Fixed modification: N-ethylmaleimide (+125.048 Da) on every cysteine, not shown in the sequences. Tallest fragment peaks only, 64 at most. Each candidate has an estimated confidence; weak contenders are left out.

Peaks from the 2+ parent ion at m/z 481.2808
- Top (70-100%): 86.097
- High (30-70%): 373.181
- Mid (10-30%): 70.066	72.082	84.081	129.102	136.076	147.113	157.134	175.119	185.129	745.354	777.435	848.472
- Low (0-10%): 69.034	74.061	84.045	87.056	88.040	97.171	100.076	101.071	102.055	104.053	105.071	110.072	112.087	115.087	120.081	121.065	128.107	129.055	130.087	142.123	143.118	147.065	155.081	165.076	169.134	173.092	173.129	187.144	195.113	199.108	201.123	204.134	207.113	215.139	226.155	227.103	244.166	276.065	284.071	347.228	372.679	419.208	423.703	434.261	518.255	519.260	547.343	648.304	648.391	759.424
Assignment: LAETLSTVK
Confidence: 99%
Mods: none; Chemical formula: C42H76N10O15; Precursor error: -2.2 ppm; Matched intensity: 62%; Cleavages seen: 7 of 8; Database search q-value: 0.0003; Neutral mass: 960.547 Da; Order not shown by the fragments: T7-V8
Interpreted peaks: immonium V at 72.082, immonium T at 74.061, immonium E-H2O at 84.045, immonium K-NH3 at 84.081, immonium L/I at 86.097, immonium E at 102.055, y1-H2O at 129.102, y1-NH3 at 130.087, y1 at 147.113, a2 at 157.134, internal LS-CO at 173.129, b2 at 185.129, internal TL-CO at 187.144, internal LS at 201.123, internal TL at 215.139, y3 at 347.228, y4 at 434.261, y5 at 547.343, y6 at 648.391, y7-H2O at 759.424, y7 at 777.435, y8 at 848.472

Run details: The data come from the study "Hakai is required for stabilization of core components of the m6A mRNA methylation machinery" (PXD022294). Biological source: Drosophila melanogaster. The study asks how the E3 ubiquitin ligase Hakai contributes to the m6A mRNA methyltransferase complex in Drosophila S2R+ cells. Proteome analyses compared Hakai-depleted cells with lacZ dsRNA control cells using SILAC forward and reverse label swaps, and label-free proteomes were acquired for control knockdowns. Digestion was done with trypsin. Tandem mass spectra were obtained on Q Exactive Plus by means of HCD fragmentation.